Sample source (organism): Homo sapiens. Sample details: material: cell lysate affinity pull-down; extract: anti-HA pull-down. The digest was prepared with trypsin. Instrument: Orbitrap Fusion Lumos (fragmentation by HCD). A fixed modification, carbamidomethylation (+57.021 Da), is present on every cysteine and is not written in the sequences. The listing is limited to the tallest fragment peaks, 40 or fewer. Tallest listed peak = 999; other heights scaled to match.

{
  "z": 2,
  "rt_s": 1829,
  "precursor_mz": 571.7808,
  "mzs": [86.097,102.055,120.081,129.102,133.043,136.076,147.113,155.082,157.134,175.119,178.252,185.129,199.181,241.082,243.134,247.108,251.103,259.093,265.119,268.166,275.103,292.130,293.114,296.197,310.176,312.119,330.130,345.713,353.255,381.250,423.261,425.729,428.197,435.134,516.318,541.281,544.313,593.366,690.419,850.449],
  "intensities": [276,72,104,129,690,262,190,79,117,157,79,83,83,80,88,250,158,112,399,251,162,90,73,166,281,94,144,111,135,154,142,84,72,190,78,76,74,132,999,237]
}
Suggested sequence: EYCPGLIYK
Match confidence: near certain
Runners-up: none found
Mods: only the fixed ones
Formula: C53H79N11O15S
Precursor error: -0.6 ppm
Intensity explained: 71%
Bonds covered: 6 of 8
Organism: Homo sapiens
Measured neutral mass: 1141.547 Da
Cleavage: one end was not made by the enzyme
Order not fixed by the main ion series: E1-Y2, G5-L6
Labelled peaks: [(690.419, "y6"), (133.043, "imm. C(cam)"), (265.119, "a2"), (310.176, "y2"), (86.097, "imm. L/I"), (136.076, "imm. Y"), (268.166, "int. PGL"), (850.449, "y7"), (435.134, "b3-H2O"), (147.113, "y1"), (275.103, "b2-H2O"), (381.250, "int. PGLI"), (423.261, "y3"), (593.366, "y5"), (129.102, "y1-H2O"), (345.713, "y6++"), (425.729, "y7++"), (155.082, "int. PG"), (544.313, "int. PGLIY"), (293.114, "b2"), (428.197, "int. CPGL"), (102.055, "a1")]